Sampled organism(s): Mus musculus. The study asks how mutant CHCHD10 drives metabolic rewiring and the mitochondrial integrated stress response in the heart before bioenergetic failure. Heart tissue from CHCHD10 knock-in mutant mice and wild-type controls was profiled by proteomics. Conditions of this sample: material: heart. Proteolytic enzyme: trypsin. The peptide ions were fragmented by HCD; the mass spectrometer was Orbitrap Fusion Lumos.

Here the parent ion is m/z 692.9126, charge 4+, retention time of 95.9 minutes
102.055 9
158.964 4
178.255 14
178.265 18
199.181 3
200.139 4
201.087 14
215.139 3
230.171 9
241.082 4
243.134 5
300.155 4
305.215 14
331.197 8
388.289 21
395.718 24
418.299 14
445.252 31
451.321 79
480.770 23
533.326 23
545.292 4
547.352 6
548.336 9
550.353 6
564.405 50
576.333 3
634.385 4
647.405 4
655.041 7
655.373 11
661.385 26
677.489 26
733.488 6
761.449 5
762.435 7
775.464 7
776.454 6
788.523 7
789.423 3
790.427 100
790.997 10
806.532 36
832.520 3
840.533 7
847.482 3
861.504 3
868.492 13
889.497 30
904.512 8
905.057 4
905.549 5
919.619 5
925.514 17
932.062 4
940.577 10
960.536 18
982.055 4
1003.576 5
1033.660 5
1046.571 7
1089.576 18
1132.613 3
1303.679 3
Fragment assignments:
451.321 → y1
564.405 → y2
677.489 → y3
806.532 → y4
919.619 → y5
1033.660 → y6
733.488 → y7²⁺
790.997 → y8²⁺
840.533 → y9²⁺
905.057 → y10²⁺
940.577 → y11²⁺
418.299 → b1
533.326 → b2
661.385 → b3
790.427 → b4
889.497 → b5
960.536 → b6
1089.576 → b7
1303.679 → b9
868.492 → b10²⁺
925.514 → b11²⁺
982.055 → b12²⁺
1046.571 → b13²⁺
788.523 → y4-H2O
932.062 → y11-NH3²⁺
762.435 → a4
861.504 → a5
201.087 → int(AE)
215.139 → int(IE-CO)
243.134 → int(IE)
300.155 → int(EVA)
547.352 → int(K(tmtpro)N)
548.336 → int(DK(tmtpro))
647.405 → int(VDK(tmtpro))
761.449 → int(VDK(tmtpro)N)
775.464 → int(DK(tmtpro)NI)
776.454 → int(EVDK(tmtpro))
102.055 → imm(E)
305.215 → cleaved tag
Candidate: (tmtpro)-LDQEVAEVDK(tmtpro)NIELLK(tmtpro) (near certain, 99%)
Modified residues: a TMTpro tag on the N-terminus, a TMTpro tag on K10 and a TMTpro tag on K16
Formula: C105[13C]21H213N23[15N]6O38
Theoretical neutral mass: 2767.6153 Da
Bonds covered: 15 of 15
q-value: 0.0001
From protein: Tumor susceptibility gene 101 protein (Tsg101, Q61187)
Protein positions: 278-293
Species: Mus musculus
Measured neutral mass: 2767.621 Da
Order taken from the database: none